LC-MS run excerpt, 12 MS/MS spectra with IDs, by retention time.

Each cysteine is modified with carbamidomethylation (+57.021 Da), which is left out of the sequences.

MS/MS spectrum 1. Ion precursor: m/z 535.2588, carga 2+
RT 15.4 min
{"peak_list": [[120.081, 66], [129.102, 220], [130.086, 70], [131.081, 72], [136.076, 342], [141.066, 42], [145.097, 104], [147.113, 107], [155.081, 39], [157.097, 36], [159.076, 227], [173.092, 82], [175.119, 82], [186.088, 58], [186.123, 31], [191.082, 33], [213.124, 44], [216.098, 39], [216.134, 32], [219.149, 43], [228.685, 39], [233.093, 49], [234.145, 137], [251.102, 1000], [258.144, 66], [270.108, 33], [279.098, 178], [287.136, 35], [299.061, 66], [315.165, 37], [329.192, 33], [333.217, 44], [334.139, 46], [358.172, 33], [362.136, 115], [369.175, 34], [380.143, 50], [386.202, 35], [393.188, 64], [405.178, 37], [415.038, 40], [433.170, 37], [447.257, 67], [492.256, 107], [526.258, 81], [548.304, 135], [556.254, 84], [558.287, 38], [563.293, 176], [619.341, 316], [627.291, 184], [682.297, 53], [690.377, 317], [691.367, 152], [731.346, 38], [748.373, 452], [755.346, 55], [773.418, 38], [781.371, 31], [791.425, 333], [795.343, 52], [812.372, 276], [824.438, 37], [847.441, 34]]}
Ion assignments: 748.37 = y7-CH4SO, 136.08 = Imm-Y, 812.37 = y7, 159.08 = b2, 627.29 = y5, 563.29 = y5-CH4SO, 492.26 = y4-CH4SO, 556.25 = y4, 175.12 = y1, 526.26 = p-H2O++, 131.08 = a2, 258.14 = b3, 393.19 = y3, 755.35 = y6, 795.34 = y7-NH3, 141.07 = b2-H2O, 315.17 = b4, 847.44 = y8-CH4SO, 329.19 = y3-CH4SO
Possible peptides:
* TGVGQAYAM(+15.99)R (confidence 99%)
Backbone bonds with an ion: 7 of 9 | Precursor neutral mass: 1068.503 Da

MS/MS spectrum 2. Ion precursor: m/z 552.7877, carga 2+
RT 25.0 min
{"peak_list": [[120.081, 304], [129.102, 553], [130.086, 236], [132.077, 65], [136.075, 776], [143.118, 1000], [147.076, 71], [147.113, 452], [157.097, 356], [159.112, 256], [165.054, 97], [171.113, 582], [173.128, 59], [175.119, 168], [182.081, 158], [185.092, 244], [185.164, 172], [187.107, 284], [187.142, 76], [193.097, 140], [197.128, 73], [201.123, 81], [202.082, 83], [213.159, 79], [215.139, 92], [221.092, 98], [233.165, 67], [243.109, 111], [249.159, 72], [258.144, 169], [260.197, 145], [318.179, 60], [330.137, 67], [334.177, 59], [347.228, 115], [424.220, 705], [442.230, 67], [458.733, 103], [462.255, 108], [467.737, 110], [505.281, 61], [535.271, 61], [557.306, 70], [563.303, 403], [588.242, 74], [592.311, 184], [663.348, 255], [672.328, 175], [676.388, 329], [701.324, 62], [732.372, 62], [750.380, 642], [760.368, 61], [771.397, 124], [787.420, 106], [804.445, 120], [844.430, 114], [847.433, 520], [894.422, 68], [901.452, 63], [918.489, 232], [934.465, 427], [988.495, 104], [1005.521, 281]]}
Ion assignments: 143.12 = a2, 424.22 = y8++, 750.38 = y7, 171.11 = b2, 129.10 = y1-H2O, 847.43 = y8, 147.11 = y1, 934.47 = y9, 157.10 = int SP-CO, 187.11 = int VS, 159.11 = int VS-CO, 663.35 = y6, 185.09 = int SP, 130.09 = y1-NH3, 592.31 = y5, 258.14 = b3, 260.20 = y2, 467.74 = y9++, 458.73 = y9-H2O++, 202.08 = int SN, 588.24 = int PSASNM, 442.23 = b5, 732.37 = y7-H2O, 505.28 = y4
Possible peptides:
* AVSPSASNMLK (confidence 99%)
Backbone bonds with an ion: 8 of 10 | Precursor neutral mass: 1103.561 Da

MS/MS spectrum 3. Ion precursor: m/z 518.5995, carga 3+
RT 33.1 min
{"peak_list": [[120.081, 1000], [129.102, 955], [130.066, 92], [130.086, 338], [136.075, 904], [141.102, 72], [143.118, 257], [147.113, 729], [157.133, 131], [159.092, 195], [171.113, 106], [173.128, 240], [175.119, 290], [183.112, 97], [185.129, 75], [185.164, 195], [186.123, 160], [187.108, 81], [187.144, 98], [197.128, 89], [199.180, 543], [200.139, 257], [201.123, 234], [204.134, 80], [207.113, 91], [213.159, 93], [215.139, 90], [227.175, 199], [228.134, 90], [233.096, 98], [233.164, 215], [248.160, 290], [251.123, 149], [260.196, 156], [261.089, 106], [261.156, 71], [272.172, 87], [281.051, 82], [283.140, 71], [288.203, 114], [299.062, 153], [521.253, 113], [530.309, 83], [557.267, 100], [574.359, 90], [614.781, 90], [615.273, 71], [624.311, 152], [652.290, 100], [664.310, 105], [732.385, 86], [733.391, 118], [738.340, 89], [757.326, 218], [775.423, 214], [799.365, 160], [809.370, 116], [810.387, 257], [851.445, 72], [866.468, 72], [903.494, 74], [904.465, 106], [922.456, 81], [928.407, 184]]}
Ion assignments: 120.08 = Imm-F, 129.10 = y1-H2O, 147.11 = y1, 199.18 = a2, 130.09 = y1-NH3, 248.16 = y2, 227.18 = b2, 928.41 = y8, 799.37 = y7, 521.25 = y5, 664.31 = y12++, 557.27 = y10++, 652.29 = y6, 614.78 = y11++
Possible peptides:
* ILVDGKEFMTGDTK (confidence 99%)
Backbone bonds with an ion: 9 of 13 | Precursor neutral mass: 1552.777 Da

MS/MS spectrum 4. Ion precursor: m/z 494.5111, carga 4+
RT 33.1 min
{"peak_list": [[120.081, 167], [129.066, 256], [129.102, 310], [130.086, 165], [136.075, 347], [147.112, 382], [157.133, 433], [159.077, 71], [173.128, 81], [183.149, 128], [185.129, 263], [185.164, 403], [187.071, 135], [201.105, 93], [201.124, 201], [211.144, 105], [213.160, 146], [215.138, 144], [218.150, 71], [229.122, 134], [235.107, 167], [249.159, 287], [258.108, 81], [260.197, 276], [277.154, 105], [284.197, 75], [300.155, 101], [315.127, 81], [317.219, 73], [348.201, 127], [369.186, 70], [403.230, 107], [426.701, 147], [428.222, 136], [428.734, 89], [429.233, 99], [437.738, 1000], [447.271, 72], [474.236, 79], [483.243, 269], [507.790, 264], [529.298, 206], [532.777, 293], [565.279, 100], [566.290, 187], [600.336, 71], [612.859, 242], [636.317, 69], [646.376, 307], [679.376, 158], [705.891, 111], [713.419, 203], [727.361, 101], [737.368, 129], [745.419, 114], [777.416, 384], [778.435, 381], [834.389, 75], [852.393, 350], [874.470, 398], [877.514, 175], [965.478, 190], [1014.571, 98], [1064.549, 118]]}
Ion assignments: 157.13 = a2, 147.11 = y1, 852.39 = y8, 129.10 = y1-H2O, 532.78 = y10++, 483.24 = y9++, 185.13 = b2, 965.48 = y9, 130.09 = y1-NH3, 426.70 = y8++, 428.22 = y4, 737.37 = y7, 1064.55 = y10, 300.16 = int VEA, 727.36 = b8, 565.28 = y5, 429.23 = int VIDT, 258.11 = int EAG, 315.13 = int AGAD, 474.24 = y9-H2O++, 284.20 = b3, 834.39 = y8-H2O, 369.19 = y7++, 636.32 = y6
Possible peptides:
* ALVEAGADAIVIDTAHGHSK (confidence 99%)
Backbone bonds with an ion: 11 of 19 | Precursor neutral mass: 1974.015 Da

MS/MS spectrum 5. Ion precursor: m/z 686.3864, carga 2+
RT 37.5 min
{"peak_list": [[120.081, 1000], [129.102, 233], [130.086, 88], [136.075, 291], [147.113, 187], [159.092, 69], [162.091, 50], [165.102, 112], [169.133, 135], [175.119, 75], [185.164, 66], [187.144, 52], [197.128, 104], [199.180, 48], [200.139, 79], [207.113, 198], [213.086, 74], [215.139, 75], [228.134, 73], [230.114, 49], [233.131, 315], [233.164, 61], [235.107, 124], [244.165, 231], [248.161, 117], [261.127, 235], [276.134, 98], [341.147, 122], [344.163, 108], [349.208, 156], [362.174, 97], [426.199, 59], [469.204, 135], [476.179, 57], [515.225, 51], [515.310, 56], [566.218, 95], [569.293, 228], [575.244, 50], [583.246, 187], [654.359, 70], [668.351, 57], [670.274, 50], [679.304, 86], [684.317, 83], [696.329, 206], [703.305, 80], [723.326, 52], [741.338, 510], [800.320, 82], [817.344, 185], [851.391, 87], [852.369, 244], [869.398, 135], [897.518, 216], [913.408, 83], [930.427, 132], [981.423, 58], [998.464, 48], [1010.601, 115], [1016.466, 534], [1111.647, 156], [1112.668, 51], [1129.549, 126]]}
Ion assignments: 233.13 = a2, 261.13 = b2, 129.10 = y1-H2O, 244.17 = y2, 897.52 = y8, 147.11 = y1, 1111.65 = y10, 1010.60 = y9, 344.16 = b3-H2O, 197.13 = b2-CH4SO, 362.17 = b3, 130.09 = y1-NH3
Possible peptides:
* M(+15.99)LTLGQQLNLPK (confidence 90%)
Backbone bonds with an ion: 5 of 11 | Precursor neutral mass: 1370.758 Da

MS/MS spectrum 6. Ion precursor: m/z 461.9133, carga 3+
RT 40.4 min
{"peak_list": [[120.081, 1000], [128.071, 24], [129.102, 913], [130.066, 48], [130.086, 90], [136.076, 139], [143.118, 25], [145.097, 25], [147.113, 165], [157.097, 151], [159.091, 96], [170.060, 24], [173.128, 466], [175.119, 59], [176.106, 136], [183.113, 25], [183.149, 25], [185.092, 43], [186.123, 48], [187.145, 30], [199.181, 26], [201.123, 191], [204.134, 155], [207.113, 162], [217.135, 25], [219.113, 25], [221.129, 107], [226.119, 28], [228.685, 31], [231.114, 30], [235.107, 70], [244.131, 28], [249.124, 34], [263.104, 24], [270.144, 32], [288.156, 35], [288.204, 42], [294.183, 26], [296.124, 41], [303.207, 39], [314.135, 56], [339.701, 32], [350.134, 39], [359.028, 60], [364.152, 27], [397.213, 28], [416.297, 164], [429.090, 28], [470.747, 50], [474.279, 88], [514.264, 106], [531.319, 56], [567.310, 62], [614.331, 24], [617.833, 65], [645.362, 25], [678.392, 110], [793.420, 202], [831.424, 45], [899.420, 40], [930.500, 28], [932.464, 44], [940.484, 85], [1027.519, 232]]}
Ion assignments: 120.08 = Imm-F, 129.10 = a2, 173.13 = int SL-CO, 1027.52 = y8, 793.42 = y6, 201.12 = int SL, 147.11 = y1, 416.30 = y3, 207.11 = int SF-CO, 157.10 = b2, 678.39 = y5, 514.26 = y8++, 130.09 = y1-NH3, 940.48 = y7, 235.11 = int SF, 531.32 = y4, 470.75 = y7++, 350.13 = int SFD, 288.16 = int SLS, 339.70 = y5++, 270.14 = int SLS-H2O, 397.21 = y6++, 226.12 = b3-H2O, 244.13 = b3, 183.11 = int SL-H2O, 263.10 = int FD
Possible peptides:
* GVSLSFDFDIRK (confidence 99%)
Backbone bonds with an ion: 9 of 11 | Precursor neutral mass: 1382.718 Da

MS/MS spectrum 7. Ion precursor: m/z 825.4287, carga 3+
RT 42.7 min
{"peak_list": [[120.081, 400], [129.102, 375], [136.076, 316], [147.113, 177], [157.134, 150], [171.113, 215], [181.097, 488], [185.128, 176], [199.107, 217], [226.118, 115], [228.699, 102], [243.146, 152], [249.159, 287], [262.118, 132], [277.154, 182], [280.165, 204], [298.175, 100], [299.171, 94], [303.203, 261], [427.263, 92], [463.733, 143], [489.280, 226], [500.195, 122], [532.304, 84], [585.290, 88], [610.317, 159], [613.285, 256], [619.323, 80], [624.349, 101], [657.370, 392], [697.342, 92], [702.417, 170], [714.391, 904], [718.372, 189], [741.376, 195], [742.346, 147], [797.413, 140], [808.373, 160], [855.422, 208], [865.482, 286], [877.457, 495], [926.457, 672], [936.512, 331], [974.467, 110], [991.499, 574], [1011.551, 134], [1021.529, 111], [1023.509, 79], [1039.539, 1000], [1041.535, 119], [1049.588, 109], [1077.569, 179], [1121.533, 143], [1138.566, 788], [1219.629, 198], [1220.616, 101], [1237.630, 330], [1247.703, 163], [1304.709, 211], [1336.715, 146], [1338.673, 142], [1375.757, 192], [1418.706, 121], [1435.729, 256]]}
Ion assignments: 1039.54 = b10, 714.39 = y7, 1138.57 = y10, 926.46 = b9, 991.50 = y9, 877.46 = y8, 181.10 = int PT-H2O, 120.08 = Imm-F, 657.37 = y6, 129.10 = y1-H2O, 1237.63 = b12, 136.08 = Imm-Y, 303.20 = y3, 613.29 = int PSGEEL, 1435.73 = y13, 489.28 = y4, 199.11 = int PT, 171.11 = int PT-CO, 280.17 = int PTV-H2O, 1219.63 = b12-H2O, 718.37 = y13++, 147.11 = y1, 185.13 = b2, 610.32 = b12-H2O++, 243.15 = int NK, 157.13 = a2, 1336.72 = b13, 463.73 = b9++, 1121.53 = y10-NH3, 1338.67 = y12, 797.41 = b8, 1011.55 = a10, 262.12 = int FN, 500.20 = int PSGEE, 1418.71 = y13-NH3, 226.12 = int GPA, 1021.53 = b10-H2O, 974.47 = y9-NH3, 1220.62 = b12-NH3, 298.18 = int PTV, 299.17 = b3, 427.26 = b4, 619.32 = b12++
Possible peptides:
* LANKPSGEELPTVFNYGPAWGVK (confidence 99%)
Backbone bonds with an ion: 16 of 22 | Precursor neutral mass: 2473.264 Da

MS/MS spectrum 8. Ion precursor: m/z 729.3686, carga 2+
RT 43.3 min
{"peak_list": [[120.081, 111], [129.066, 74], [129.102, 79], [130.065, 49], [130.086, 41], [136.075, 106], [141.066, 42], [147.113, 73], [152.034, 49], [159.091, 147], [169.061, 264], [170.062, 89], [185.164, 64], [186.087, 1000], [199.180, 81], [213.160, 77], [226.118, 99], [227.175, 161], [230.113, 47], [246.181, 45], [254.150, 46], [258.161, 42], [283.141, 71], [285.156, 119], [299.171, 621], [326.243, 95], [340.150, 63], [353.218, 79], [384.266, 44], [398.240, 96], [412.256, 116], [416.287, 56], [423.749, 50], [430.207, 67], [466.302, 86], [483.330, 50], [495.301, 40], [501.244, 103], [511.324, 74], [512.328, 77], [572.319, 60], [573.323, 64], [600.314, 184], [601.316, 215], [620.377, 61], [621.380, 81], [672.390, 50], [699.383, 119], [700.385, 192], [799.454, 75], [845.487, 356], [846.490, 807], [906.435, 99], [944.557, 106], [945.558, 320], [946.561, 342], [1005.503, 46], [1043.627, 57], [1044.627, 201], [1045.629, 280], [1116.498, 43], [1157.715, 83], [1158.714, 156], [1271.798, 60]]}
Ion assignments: 906.44 = y8, 129.10 = y1-H2O, 147.11 = y1, 340.15 = b3, 1005.50 = y9, 130.09 = y1-NH3
Possible peptides:
* (-17.03)-QVELVNNMEGLTK (confidence 90%)
Backbone bonds with an ion: 4 of 12 | Precursor neutral mass: 1456.723 Da

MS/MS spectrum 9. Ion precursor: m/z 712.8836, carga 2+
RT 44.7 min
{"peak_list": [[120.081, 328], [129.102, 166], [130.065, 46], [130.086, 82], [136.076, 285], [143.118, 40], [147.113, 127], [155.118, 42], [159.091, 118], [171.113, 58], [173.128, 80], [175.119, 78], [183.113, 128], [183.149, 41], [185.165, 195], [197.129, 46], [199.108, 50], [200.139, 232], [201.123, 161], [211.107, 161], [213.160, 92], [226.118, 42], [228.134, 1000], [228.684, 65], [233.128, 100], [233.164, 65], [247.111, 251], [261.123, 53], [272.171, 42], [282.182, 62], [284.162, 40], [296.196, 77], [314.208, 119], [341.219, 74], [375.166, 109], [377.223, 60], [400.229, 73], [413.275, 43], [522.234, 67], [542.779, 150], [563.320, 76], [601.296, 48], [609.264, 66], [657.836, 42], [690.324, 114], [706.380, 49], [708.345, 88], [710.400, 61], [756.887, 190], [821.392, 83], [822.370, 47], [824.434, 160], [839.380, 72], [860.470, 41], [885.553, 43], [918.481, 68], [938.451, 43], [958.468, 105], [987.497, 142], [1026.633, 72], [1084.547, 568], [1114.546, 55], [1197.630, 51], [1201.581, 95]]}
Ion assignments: 228.13 = b2, 1084.55 = y9, 120.08 = Imm-F, 136.08 = Imm-Y, 200.14 = a2, 129.10 = y1-H2O, 211.11 = b2-NH3, 824.43 = y7, 542.78 = y9++, 987.50 = y8, 147.11 = y1, 375.17 = int PYN, 233.13 = int PY-CO, 130.09 = y1-NH3, 563.32 = y5, 341.22 = b3, 522.23 = int PYNF, 609.26 = int PYNFS, 710.40 = y6, 377.22 = y3, 261.12 = int PY, 1197.63 = y10
Possible peptides:
* INLPYNFSVMVK (confidence 99%)
Backbone bonds with an ion: 8 of 11 | Precursor neutral mass: 1423.753 Da

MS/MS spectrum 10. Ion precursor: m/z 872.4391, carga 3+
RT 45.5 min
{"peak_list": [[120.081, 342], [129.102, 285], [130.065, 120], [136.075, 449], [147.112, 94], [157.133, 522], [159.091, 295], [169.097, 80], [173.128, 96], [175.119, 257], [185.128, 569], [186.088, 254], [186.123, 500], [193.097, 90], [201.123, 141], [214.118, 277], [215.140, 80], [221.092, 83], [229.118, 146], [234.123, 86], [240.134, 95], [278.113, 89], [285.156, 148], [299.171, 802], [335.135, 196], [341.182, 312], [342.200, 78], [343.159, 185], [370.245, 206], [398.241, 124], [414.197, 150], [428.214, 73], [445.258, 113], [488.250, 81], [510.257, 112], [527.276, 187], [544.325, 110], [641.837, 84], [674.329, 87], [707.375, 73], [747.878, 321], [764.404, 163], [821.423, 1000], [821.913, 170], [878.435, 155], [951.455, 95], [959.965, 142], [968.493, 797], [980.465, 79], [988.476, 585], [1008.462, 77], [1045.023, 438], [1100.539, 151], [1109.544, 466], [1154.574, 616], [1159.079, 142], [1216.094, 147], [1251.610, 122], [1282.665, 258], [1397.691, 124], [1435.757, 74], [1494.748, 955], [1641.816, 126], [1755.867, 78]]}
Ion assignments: 821.42 = y8, 1494.75 = y13, 299.17 = b3, 968.49 = y9, 1154.57 = y10, 988.48 = y17++, 185.13 = b2, 157.13 = a2, 186.12 = int NV-CO, 1109.54 = y19++, 136.08 = Imm-Y, 1045.02 = y18++, 120.08 = Imm-F, 747.88 = y13++, 341.18 = int PDK, 159.09 = Imm-W, 214.12 = int NV, 1282.67 = y11, 175.12 = y1, 186.09 = int AN, 370.25 = a4, 335.14 = int GYN, 527.28 = b5, 343.16 = int NVE, 764.40 = y7, 878.44 = y15++, 1100.54 = y19-H2O++, 414.20 = int ANVE, 285.16 = int ANV, 1216.09 = y21++, 229.12 = int VE, 1159.08 = y20++, 959.97 = y16++, 201.12 = int VE-CO, 1641.82 = y14, 398.24 = b4, 1397.69 = y12, 1251.61 = y22++, 445.26 = y4, 510.26 = b5-NH3, 544.33 = y5, 193.10 = int GY-CO, 278.11 = int YN, 674.33 = int PDKWF, 641.84 = y11++, 221.09 = int GY, 488.25 = int FPDK, 1755.87 = y15, 342.20 = int VEL, 707.38 = y6
Possible peptides:
* IANVELGYNFPDKWFGGYVNGVR (confidence 99%)
Backbone bonds with an ion: 20 of 22 | Precursor neutral mass: 2614.295 Da

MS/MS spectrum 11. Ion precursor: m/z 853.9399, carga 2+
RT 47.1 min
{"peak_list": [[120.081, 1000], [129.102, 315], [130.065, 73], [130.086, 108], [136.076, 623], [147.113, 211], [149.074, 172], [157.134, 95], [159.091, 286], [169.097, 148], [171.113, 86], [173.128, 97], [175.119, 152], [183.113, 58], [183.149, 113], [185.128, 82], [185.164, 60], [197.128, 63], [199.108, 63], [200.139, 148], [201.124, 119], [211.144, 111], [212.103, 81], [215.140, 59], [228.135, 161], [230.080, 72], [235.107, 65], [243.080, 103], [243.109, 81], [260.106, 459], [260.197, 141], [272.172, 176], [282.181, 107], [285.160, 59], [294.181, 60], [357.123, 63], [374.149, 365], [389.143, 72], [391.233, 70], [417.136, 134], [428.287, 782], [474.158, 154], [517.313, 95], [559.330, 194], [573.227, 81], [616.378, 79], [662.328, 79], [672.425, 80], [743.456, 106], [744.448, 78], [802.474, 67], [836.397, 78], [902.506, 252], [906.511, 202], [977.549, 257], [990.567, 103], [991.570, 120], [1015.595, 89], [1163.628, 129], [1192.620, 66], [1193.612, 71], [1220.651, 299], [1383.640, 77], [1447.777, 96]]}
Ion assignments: 428.29 = y4, 136.08 = Imm-Y, 260.11 = b2, 374.15 = b3, 129.10 = y1-H2O, 1220.65 = y11, 159.09 = Imm-W, 977.55 = y9, 147.11 = y1, 906.51 = y8, 559.33 = y5, 228.14 = int NL, 200.14 = int NL-CO, 169.10 = int PA, 260.20 = y2, 1163.63 = y10, 130.09 = y1-NH3, 282.18 = int PAI, 743.46 = y7, 243.08 = b2-NH3, 1447.78 = y13, 157.13 = int AL-CO, 171.11 = int LG, 185.13 = int AL, 243.11 = int QN, 235.11 = int AY, 357.12 = b3-NH3
Possible peptides:
* MQNLGWAYALMPAIK (confidence 99%)
Backbone bonds with an ion: 11 of 14 | Precursor neutral mass: 1705.865 Da

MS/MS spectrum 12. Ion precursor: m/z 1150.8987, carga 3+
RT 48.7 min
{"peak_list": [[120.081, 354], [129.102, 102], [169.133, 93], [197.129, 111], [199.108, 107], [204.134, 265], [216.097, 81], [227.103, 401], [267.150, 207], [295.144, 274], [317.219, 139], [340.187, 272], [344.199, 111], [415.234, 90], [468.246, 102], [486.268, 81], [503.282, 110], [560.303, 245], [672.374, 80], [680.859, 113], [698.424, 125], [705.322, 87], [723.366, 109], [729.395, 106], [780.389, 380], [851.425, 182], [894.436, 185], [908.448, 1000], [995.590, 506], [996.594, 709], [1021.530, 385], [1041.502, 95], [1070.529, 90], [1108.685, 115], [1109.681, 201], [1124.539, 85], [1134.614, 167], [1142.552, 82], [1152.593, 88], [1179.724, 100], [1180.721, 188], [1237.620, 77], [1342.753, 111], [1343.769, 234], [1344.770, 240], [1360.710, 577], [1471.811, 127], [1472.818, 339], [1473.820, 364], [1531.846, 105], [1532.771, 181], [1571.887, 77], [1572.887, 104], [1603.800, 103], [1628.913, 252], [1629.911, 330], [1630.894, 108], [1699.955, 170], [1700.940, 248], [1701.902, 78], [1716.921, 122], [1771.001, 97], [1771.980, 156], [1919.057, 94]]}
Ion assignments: 908.45 = y10, 1360.71 = y14, 227.10 = int PE, 1021.53 = y11, 780.39 = y8, 120.08 = Imm-F, 295.14 = b2, 340.19 = int PEL, 204.13 = y2, 560.30 = y6, 267.15 = a2, 894.44 = b8, 851.43 = y9, 1532.77 = y16, 1134.61 = y12, 317.22 = y3, 680.86 = y14++, 503.28 = y5, 723.37 = y7, 199.11 = int PE-CO, 1603.80 = y17, 129.10 = y1-H2O, 1041.50 = b9, 1124.54 = b10-H2O, 1142.55 = b10, 216.10 = int TN, 1237.62 = b11-H2O
Possible peptides:
* FFVSGENLFTITNFTEAGDPELIGAGYGGEIGK (confidence 99%)
Backbone bonds with an ion: 17 of 32 | Precursor neutral mass: 3449.674 Da

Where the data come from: The peptides result from digestion with trypsin. Data were collected with HCD fragmentation on Q Exactive HF.